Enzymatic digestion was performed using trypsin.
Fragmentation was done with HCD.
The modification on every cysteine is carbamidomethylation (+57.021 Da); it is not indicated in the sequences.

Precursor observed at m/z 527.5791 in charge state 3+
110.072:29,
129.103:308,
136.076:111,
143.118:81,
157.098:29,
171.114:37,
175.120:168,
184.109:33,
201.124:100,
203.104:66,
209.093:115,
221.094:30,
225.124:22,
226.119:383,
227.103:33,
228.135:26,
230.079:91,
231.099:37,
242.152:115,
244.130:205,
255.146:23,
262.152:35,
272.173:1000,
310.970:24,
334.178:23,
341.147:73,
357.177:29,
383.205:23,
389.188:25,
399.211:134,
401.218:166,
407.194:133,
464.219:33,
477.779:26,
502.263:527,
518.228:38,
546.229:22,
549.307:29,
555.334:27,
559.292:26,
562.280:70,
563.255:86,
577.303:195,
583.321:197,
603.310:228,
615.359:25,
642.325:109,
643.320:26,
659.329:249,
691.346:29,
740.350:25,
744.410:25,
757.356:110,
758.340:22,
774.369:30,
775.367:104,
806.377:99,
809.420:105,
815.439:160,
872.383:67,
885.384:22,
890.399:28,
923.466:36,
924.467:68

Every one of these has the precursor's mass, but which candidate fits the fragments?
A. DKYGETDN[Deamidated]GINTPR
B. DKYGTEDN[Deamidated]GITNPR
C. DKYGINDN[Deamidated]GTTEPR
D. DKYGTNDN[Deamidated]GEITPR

DKYGINDN[Deamidated]GTTEPR, listed as C.

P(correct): 99%
Matched peaks:
y1 175.120
y2 272.173
y3 401.218
y4 502.263
y5 603.310
y7 775.367
y8 890.399
b2 244.130
b3 407.194
b4 464.219
b5 577.303
b6 691.346
b7 806.377
y2-NH3 255.146
y3-H2O 383.205
y6-H2O 642.325
y6-NH3 643.320
y7-H2O 757.356
y7-NH3 758.340
y8-H2O 872.383
b2-H2O 226.119
b2-NH3 227.103
b3-H2O 389.188
b5-H2O 559.292
a5 549.307
internal GI-CO 143.118
internal GI 171.114
internal TT 203.104
internal YG 221.094
internal IN 228.135
internal ND 230.079
internal TE 231.099
internal YGI 334.178
Imm-Y 136.076